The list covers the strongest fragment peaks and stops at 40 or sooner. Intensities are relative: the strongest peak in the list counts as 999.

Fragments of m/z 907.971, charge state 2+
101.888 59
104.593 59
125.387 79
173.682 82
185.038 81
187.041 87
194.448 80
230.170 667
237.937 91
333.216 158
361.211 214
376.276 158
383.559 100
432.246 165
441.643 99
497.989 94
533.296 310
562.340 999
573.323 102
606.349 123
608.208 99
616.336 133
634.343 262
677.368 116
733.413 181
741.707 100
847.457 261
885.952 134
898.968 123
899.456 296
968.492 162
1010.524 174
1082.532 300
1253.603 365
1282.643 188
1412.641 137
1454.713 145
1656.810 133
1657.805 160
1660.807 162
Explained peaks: 562.340 [y3+], 230.170 [intact tag], 1253.603 [b9+], 533.296 [b3+], 1082.532 [y7+], 899.456 [prec-NH3++], 634.343 [b4+], 847.457 [b6+], 361.211 [b1+], 1282.643 [y9+], 733.413 [b5+], 1010.524 [b7+], 432.246 [b2+], 968.492 [y6+], 333.216 [a1+], 376.276 [y1+], 616.336 [b4-H2O+], 898.968 [prec-H2O++], 606.349 [a4+], 677.368 [y4+]
Plausible peptides: {"(tmt)-MATTVNYQDGEK(tmt)": "99%"}
Modifications: a TMT 6/10/11-plex tag on the N-terminus and a TMT 6/10/11-plex tag on K12; Theoretical neutral mass: 1813.9286 Da; Explained intensity: 72%; Backbone bonds with an ion: 10 of 11; Taxon: Felis catus; Measured neutral mass: 1813.927 Da; Order not fixed by the main ion series: G10-E11

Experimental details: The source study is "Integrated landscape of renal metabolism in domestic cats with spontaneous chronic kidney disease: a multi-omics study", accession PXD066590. Species: Felis catus. Recorded for this sample: material: kidney medulla. Proteins were proteolysed with trypsin. What were the spectra measured on? Orbitrap Fusion Lumos.